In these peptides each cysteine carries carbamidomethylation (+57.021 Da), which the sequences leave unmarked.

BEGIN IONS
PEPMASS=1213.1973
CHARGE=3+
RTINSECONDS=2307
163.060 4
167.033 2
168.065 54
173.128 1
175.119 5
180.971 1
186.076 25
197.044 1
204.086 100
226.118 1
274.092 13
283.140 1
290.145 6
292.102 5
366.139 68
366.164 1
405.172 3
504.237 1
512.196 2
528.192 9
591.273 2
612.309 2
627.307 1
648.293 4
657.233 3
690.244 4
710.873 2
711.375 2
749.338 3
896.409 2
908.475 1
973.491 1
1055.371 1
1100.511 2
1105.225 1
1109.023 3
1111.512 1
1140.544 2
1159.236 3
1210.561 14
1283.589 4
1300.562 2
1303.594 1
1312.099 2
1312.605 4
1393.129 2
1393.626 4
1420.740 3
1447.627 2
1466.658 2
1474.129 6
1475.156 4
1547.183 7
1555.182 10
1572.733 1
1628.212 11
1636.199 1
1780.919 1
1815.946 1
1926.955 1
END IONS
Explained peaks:
y1 +R: 175.119
y2 +D: 290.145
y3 +D: 405.172
y4 +V: 504.237
y5 +S: 591.273
y6 +G: 648.293
y7 +T: 749.338
y8 +F: 896.409
y14: 1572.733
b11: 973.491
b8-H2O: 627.307
a2: 173.128
HexNAc-2H2O: 168.065
HexNAc-H2O: 186.076
HexNAc: 204.086
HexHexNAc: 366.139
Hex2HexNAc: 528.192
Y0^2: 1109.023
Y1^2: 1210.561
Y2^2: 1312.099
Y3^2: 1393.129
Y5^2: 1555.182
Y2^2 13C: 1312.605
Y3^2 13C: 1393.626
Peptide matches:
1) SLGSGGSVSQLFSNFTGSVDDR plus an N-glycan near 1420 Da; its composition is open, taking the precursor as the M+1 isotope peak [90%]
Observed mass: 3636.570 Da

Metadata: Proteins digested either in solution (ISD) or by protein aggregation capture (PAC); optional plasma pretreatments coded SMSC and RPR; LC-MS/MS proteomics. Protein cleavage by trypsin. Which fragmentation method? HCD.